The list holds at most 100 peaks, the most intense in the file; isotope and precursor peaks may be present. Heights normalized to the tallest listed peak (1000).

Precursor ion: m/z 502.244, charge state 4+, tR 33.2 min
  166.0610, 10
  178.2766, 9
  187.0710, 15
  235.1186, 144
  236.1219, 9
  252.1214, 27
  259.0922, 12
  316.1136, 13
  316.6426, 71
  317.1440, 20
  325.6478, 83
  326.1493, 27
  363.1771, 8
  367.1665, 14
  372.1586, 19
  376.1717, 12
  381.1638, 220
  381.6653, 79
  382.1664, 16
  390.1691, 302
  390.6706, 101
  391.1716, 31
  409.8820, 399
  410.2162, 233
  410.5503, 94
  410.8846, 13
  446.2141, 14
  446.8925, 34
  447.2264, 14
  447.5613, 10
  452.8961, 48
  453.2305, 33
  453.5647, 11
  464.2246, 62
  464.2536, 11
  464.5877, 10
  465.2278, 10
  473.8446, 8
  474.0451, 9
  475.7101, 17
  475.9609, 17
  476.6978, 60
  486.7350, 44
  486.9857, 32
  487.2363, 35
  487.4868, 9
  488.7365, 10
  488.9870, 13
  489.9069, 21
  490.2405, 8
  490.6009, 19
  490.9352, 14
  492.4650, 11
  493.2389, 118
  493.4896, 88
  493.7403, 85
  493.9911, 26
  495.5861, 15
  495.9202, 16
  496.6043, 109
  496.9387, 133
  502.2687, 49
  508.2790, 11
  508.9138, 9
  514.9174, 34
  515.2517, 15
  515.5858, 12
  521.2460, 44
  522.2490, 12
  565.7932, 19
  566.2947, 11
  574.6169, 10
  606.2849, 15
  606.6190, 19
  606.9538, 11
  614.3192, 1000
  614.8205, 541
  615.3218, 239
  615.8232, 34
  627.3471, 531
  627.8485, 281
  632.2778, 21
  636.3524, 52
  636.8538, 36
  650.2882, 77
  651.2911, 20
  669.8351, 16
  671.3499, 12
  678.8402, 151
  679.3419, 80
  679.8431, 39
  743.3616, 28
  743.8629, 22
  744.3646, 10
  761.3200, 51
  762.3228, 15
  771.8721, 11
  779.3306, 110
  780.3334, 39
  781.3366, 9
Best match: HAPGTGEEPDAQVPTSERK (high)
Formula: C83H132N26O32 | Calculated monoisotopic mass: 2004.9501 Da | Explained intensity: 67% | Observed mass: 2004.947 Da | Order not shown by the fragments: H1-G4, A11-K19
Annotated peaks:
187.0710 → internal-GE
252.1214 → b6-H2O 2+
259.0922 → internal-EE
316.1136 → internal-GEE
316.6426 → b7-H2O 2+
317.1440 → b7-H2O 2+ isotope
325.6478 → b7 2+
326.1493 → b7 2+ isotope
363.1771 → b4
381.1638 → b8-H2O 2+
381.6653 → b8-H2O 2+ isotope
382.1664 → b8-H2O 2+ 2nd isotope
390.1691 → b8 2+
390.6706 → b8 2+ isotope
391.1716 → b8 2+ 2nd isotope
409.8820 → y11 3+
410.2162 → y11 3+ isotope
410.5503 → y11 3+ 2nd isotope
410.8846 → y11 3+ 3rd isotope
446.2141 → b5-H2O
452.8961 → y12 3+
453.2305 → y12 3+ isotope
453.5647 → y12 3+ 2nd isotope
464.2246 → b5
465.2278 → b5 isotope
508.2790 → y9 2+
514.9174 → y14 3+
515.2517 → y14 3+ isotope
515.5858 → y14 3+ 2nd isotope
521.2460 → b6
522.2490 → b6 isotope
565.7932 → y10 2+
566.2947 → y10 2+ isotope
614.3192 → y11 2+
614.8205 → y11 2+ isotope
615.3218 → y11 2+ 2nd isotope
615.8232 → y11 2+ 3rd isotope
632.2778 → b7-H2O
650.2882 → b7
651.2911 → b7 isotope
669.8351 → y12-H2O 2+
678.8402 → y12 2+
679.3419 → y12 2+ isotope
679.8431 → y12 2+ 2nd isotope
743.3616 → y13 2+
743.8629 → y13 2+ isotope
744.3646 → y13 2+ 2nd isotope
761.3200 → b8-H2O
762.3228 → b8-H2O isotope
771.8721 → y14 2+
779.3306 → b8
780.3334 → b8 isotope
781.3366 → b8 2nd isotope

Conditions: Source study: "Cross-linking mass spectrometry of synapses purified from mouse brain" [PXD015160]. The biological material was derived from Mus musculus. Conditions of this sample: material: hippocampal synaptosomes; treatment: DSSO cross-linking. The sample was digested using trypsin. These are CID spectra acquired on LTQ Orbitrap.